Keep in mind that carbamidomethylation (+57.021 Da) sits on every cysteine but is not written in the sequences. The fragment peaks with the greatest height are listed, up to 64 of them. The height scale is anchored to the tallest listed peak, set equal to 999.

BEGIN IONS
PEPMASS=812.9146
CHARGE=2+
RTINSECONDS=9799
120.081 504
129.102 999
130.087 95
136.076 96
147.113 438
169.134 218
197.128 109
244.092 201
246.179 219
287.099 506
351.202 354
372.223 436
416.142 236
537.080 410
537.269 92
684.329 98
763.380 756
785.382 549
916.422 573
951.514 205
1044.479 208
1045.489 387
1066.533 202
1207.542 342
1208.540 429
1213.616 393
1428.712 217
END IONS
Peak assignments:
| m/z | ion |
|---|---|
| 120.081 | imm(F) |
| 129.102 | y1-H2O+ |
| 130.087 | y1-NH3+ |
| 147.113 | y1+ |
| 169.134 | a2+ |
| 197.128 | b2+ |
| 246.179 | y2+ |
| 763.380 | y14++ |
| 951.514 | y9+ |
| 1066.533 | y10+ |
| 1213.616 | y11+ |
| 1428.712 | y13+ |
First choice: VPSQFDGTALSFEVK [99%]
PTMs: none; Elemental formula: C74H113N17O24; Calculated mass: 1623.8144 Da; Mass error: +0.1 ppm; Explained intensity: 47%; Bonds covered: 7 of 14; Source protein: Peptidase M14 domain-containing protein (PP_2364, Q88KC6); Species: Pseudomonas putida
Likely interfering peptide: DGNEYQMTFADGFK, charge 2, m/z 811.84; its peaks: b3+ 287.099, y3+ 351.202, b4+ 416.142, y5+ 537.269, y6+ 684.329, y7+ 785.382, y8+ 916.422, y9+ 1044.479, y10+ 1207.542

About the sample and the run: The sample is from Pseudomonas putida KT2440. Sample conditions: strain: PaW85 (KT2440 isogenic); material: whole cells; genotype: wild type; medium: M9 glucose + casamino acids; time: mid-log phase. Peptides were generated by digestion with trypsin. Acquisition was done on LTQ Orbitrap XL.